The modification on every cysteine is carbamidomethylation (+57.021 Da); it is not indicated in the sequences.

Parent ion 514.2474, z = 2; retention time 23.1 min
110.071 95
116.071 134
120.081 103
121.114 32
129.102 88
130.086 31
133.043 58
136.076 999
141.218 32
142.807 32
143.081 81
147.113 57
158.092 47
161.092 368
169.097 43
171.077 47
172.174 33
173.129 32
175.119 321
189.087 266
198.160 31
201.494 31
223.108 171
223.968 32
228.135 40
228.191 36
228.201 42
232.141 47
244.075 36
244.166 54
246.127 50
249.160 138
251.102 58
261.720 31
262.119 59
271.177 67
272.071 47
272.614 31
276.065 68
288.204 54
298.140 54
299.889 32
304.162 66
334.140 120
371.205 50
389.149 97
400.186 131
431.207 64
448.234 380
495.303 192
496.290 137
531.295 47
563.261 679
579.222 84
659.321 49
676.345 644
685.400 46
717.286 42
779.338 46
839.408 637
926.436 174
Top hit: TSYLDCIR
P(correct): 0.99
Mods: only the fixed ones | Error: -0.2 ppm | Bond coverage: 7 of 7 | Measured neutral mass: 1026.480 Da | Order not shown by the fragments: none
Fragment assignments:
m/z 175.119: y(1)
m/z 288.204: y(2)
m/z 448.234: y(3)
m/z 563.261: y(4)
m/z 676.345: y(5)
m/z 839.408: y(6)
m/z 926.436: y(7)
m/z 189.087: b(2)
m/z 158.092: y(1)-NH3
m/z 271.177: y(2)-NH3
m/z 431.207: y(3)-NH3
m/z 659.321: y(5)-NH3
m/z 171.077: b(2)-H2O
m/z 334.140: b(3)-H2O
m/z 161.092: a(2)
m/z 223.108: int. SY-CO
m/z 251.102: int. SY
m/z 276.065: int. DC
m/z 389.149: int. LDC
m/z 133.043: imm(C(cam))
m/z 136.076: imm(Y)

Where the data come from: The sample was digested using trypsin. Recorded on Q Exactive.